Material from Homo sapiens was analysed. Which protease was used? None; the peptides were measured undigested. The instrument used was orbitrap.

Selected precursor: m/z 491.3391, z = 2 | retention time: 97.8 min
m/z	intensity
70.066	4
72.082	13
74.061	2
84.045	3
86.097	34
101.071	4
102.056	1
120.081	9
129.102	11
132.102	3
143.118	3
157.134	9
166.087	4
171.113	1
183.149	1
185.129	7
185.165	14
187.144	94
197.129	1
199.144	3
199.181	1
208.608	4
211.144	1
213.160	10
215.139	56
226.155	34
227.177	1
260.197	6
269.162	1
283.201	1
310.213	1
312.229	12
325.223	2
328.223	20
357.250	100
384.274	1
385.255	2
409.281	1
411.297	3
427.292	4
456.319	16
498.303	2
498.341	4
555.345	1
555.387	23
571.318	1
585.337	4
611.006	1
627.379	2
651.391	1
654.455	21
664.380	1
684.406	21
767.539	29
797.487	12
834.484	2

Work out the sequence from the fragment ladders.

Given a precursor m/z of 491.3391 and a charge of 2+, the neutral mass equals 980.664 Da.

From a start of water plus a proton (19.018), the y ions read from the C-terminal end:
y1 132.102: +113.084 = L/I
y2 260.197: +128.095 = K
y3 357.250: +97.053 = P
y4 456.319: +99.069 = V
y5 555.387: +99.068 = V
y6 654.455: +99.068 = V
y7 767.539: +113.084 = L/I
Last y ion to MH+: 214.13 = possibly L/I + T

b ions, from the N-terminus, starting at a proton (1.007):
b2 215.139: +214.132 = possibly L/I + T
b3 328.223: +113.084 = L/I
b4 427.292: +99.069 = V

From these steps alone: <gap 214.132>LVVVPKL. Any L could be I.

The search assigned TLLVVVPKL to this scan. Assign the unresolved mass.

The gap of 214.132 is TL, calculated 214.132.
The peptide's calculated mass is 980.663 Da.

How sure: firm
Identified fragments: 357.250 y3 | 187.144 a2 | 215.139 b2 | 86.097 immonium L/I | 226.155 PK internal | 767.539 y7 | 555.387 y5 | 654.455 y6 | 328.223 b3 | 456.319 y4 | 185.165 LV-CO internal | 72.082 immonium V | 312.229 LVV internal | 213.160 LV internal | 260.197 y2 | 427.292 b4 | 70.066 immonium P | 132.102 y1 | 199.144 VV internal | 411.297 LVVV internal | 74.061 a1 | 325.223 VPK internal | 227.177 LL internal | 199.181 LL-CO internal | 310.213 b3-H2O | 384.274 y7++ | 197.129 b2-H2O | 409.281 b4-H2O